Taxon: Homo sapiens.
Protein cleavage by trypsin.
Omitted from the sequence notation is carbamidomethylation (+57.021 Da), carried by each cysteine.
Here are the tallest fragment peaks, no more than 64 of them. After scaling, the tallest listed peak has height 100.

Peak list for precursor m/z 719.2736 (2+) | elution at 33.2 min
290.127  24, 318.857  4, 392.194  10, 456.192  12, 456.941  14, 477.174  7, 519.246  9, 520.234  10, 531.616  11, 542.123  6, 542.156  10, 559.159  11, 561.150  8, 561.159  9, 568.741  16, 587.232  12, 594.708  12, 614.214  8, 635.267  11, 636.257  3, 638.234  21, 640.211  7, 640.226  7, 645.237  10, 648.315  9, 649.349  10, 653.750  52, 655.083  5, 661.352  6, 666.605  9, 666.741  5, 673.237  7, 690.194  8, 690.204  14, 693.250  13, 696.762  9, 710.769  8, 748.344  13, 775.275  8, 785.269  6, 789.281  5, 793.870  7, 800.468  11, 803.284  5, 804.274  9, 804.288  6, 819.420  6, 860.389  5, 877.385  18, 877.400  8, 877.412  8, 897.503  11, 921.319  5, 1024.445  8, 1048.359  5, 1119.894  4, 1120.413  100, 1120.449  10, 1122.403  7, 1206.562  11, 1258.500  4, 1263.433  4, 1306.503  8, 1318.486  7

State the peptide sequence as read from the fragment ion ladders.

The precursor ion at m/z 719.2736 carries charge 2+, so its neutral mass is 1436.533 Da.

Here is the y series, read from the C-terminus and starting from water plus a proton (19.018):
y 520.234: +501.216 = an unread stretch
y 635.267: +115.033 = D
y 748.344: +113.077 = L/I
y 877.385: +129.041 = E
y 1120.413: +243.028 = Y(+79.97)
y 1306.503: +186.090 = W
Subtract the last y ion from the whole peptide (MH+): 131.04 = M

The b ions, taken from the N-terminus, build up from a proton (1.007):
b 561.159: +560.152 = an unread stretch
b 690.204: +129.045 = E
b 803.284: +113.080 = L/I
b 1263.433: +460.149 = an unread stretch
Spacing between the final b ion and MH+ minus water: 156.10 = R

From b 1263.433, y 520.234 and the neutral mass: 345.12 = an unread stretch

That gives MWY(ph)ELD(345.12 Da)R; these steps do not settle the rest. L stands for leucine or isoleucine, which have the same mass.

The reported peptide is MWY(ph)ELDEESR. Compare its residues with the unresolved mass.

345.12 Da is EES, whose residues add up to 345.117.
Calculated mass 1436.532 Da; observed 1436.533 Da.

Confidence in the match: 99%
Fragment assignments: a_2 290.127, y_4 520.234, int. WY(ph)E 559.159, b_3 561.159, y_5 635.267, y_9-17^2 645.237, y_9^2 653.750, b_4 690.204, prec-17^2 710.769, y_6 748.344, b_5-18 785.269, b_5 803.284, y_7 877.385, y_8 1120.413, b_9 1263.433, y_9 1306.503